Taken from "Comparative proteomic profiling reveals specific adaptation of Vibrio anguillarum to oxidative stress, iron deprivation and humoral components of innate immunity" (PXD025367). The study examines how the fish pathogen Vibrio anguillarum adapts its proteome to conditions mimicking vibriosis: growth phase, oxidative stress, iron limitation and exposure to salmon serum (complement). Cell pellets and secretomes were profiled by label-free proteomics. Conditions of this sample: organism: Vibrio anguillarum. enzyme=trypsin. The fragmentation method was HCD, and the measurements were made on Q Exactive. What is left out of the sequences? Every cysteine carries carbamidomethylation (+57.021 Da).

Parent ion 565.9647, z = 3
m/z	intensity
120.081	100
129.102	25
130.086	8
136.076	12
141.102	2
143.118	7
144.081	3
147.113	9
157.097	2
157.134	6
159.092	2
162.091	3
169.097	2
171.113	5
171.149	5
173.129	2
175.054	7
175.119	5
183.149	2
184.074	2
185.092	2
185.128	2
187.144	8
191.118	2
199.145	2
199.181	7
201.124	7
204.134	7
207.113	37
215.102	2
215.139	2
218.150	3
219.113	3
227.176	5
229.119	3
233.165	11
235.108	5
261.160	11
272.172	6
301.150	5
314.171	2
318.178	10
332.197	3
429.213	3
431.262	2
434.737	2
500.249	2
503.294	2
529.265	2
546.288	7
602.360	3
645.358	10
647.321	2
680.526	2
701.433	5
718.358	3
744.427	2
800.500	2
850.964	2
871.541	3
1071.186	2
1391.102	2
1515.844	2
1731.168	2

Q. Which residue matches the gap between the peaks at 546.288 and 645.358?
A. Between the peaks lies a gap of 99.070, matching valine (V), for which the residue mass is 99.068.

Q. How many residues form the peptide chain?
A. Residues: 16.

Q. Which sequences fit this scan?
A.
1) SFPPSFAFAVVDINGK, probability 99%

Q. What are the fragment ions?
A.
m/z 120.081: F immonium
m/z 129.102: y1-18
m/z 130.086: y1-17
m/z 143.118: internal AV-28
m/z 147.113: y1
m/z 157.097: internal PS-28
m/z 171.113: internal AV
m/z 171.149: internal VV-28
m/z 185.092: internal PS
m/z 191.118: internal FA-28
m/z 199.145: internal VV
m/z 201.124: internal DI-28
m/z 204.134: y2
m/z 207.113: a2
m/z 215.102: internal VD
m/z 219.113: internal FA
m/z 229.119: internal DI
m/z 235.108: b2
m/z 301.150: y3-17
m/z 314.171: internal VVD
m/z 318.178: y3
m/z 429.213: b4
m/z 431.262: y4
m/z 500.249: internal PPSFA
m/z 529.265: y5-17
m/z 546.288: y5
m/z 645.358: y6
m/z 647.321: internal PPSFAF
m/z 744.427: y7